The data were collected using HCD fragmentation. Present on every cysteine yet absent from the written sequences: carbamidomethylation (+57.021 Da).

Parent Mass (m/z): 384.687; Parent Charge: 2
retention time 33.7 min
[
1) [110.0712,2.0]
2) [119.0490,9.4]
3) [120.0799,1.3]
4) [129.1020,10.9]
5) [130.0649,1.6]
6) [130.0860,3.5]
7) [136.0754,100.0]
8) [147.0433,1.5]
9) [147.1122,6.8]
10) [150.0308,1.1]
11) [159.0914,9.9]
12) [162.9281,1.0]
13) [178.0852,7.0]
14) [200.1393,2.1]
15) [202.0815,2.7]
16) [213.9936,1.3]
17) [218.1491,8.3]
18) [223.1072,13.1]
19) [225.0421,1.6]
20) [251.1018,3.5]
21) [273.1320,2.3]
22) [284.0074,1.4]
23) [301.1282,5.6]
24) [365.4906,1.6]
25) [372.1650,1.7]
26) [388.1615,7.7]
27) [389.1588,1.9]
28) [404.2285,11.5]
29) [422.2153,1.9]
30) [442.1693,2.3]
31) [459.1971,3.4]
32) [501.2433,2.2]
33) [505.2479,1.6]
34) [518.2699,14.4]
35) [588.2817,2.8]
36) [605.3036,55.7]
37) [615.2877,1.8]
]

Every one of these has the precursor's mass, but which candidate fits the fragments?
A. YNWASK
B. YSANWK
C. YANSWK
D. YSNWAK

Chosen: D (YSNWAK). Matching b and y ions: 2 for A, 4 for B, 2 for C and 6 for D.

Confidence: 99%
Assignments:
imm. Y	136.0754
y5+	605.3036
y4+	518.2699
a2+	223.1072
y3+	404.2285
y1-H2O+	129.1020
imm. W	159.0914
y2+	218.1491
int(SNW)	388.1615
y1+	147.1122
int(NW)	301.1282
y1-NH3+	130.0860
b2+	251.1018
int(SNWA)	459.1971
y5-NH3+	588.2817
int(SN)	202.0815
int(NW-CO)	273.1320
y4-NH3+	501.2433
y2-H2O+	200.1393
int(NWA)	372.1650